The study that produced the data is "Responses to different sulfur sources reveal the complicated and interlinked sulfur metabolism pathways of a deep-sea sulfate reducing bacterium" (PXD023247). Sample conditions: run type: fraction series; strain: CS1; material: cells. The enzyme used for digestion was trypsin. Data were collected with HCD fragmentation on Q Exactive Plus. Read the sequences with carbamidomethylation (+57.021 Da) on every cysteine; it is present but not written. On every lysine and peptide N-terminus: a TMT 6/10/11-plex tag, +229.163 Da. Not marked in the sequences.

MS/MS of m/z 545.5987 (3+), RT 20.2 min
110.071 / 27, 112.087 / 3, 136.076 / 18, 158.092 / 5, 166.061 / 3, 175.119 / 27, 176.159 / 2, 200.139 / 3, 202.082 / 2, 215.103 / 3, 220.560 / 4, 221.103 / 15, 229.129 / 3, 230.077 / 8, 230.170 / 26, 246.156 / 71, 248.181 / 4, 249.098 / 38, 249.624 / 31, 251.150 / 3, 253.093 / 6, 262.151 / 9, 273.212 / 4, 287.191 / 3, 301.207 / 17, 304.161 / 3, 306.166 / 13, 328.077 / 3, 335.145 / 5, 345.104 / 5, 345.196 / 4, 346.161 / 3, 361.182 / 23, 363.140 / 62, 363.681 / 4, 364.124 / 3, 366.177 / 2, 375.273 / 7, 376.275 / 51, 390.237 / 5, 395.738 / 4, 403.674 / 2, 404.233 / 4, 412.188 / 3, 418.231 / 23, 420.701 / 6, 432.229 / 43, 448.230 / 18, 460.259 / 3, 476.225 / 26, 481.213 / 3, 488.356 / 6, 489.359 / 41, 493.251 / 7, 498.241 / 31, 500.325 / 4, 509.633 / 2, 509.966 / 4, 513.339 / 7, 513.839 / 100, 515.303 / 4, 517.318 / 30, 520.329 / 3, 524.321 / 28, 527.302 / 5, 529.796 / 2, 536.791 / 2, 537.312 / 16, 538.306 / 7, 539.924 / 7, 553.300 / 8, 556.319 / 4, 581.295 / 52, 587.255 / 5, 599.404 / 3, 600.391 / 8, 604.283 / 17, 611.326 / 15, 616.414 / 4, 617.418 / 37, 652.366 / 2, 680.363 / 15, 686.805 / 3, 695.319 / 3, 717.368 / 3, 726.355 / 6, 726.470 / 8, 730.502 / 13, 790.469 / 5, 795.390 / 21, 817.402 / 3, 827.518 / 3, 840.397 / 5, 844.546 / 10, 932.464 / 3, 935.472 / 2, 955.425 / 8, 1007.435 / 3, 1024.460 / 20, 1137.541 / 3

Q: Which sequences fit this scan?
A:
1. GMYVDNDLHDAR | 0.99

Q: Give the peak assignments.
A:
110.071,immonium H
112.087,immonium R-NH3
136.076,immonium Y
158.092,y1-NH3+
175.119,y1+
229.129,y2-NH3+
230.170,cleaved tag
246.156,y2+
249.624,y4++
287.191,b1+
306.166,y5++
345.104,internal-DND
361.182,y3+
363.681,y6++
366.177,internal-DLH
390.237,a2+
412.188,y7-NH3++
418.231,b2+
420.701,y7++
481.213,y4-NH3+
498.241,y4+
539.924,prec-NH3+++
553.300,a3+
581.295,b3+
611.326,y5+
652.366,a4+
680.363,b4+
686.805,b10-NH3++
695.319,b10++
726.355,y6+
795.390,b5+
840.397,y7+
955.425,y8+
1007.435,b7-NH3+
1024.460,b7+
1137.541,b8+

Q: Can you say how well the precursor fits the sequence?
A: Theory gives m/z 545.5980; the error is then +1.3 ppm.

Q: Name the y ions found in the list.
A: y1, y2, y3, y4, y5, y6, y7 and y8.

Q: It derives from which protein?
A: dTDP-4-dehydrorhamnose reductase (E8L03_01295, A0ABX6NAM6), residues 127 to 138 (shared; other genes: 1).

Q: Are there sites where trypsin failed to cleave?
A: None present.